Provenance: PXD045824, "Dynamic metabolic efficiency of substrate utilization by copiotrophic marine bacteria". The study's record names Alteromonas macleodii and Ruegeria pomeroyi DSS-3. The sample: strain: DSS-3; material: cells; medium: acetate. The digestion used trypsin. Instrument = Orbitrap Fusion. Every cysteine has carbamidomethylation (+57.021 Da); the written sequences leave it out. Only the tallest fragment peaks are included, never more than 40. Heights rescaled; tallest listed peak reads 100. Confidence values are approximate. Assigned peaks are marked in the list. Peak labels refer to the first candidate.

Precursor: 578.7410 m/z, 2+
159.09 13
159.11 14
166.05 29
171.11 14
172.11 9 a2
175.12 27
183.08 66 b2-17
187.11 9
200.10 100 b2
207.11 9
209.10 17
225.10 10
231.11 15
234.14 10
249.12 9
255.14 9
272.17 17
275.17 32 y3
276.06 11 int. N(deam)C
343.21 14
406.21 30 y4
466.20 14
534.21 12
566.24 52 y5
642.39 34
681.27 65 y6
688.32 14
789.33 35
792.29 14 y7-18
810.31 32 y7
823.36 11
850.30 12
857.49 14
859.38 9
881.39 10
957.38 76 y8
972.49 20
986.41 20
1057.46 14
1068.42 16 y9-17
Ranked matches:
  AQFEN(deam)CMGAK - very high
PTMs: deamidation on N5 | Chemical formula: C47H73N13O17S2 | Theoretical neutral mass: 1155.4689 Da | Bond coverage: 6 of 9 | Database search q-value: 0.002 | Source protein: Peptide/opine/nickel uptake family ABC transporter, periplasmic substrate-binding protein (SPO2814, Q5LPN4) | Organism: Ruegeria pomeroyi | Neutral mass: 1155.467 Da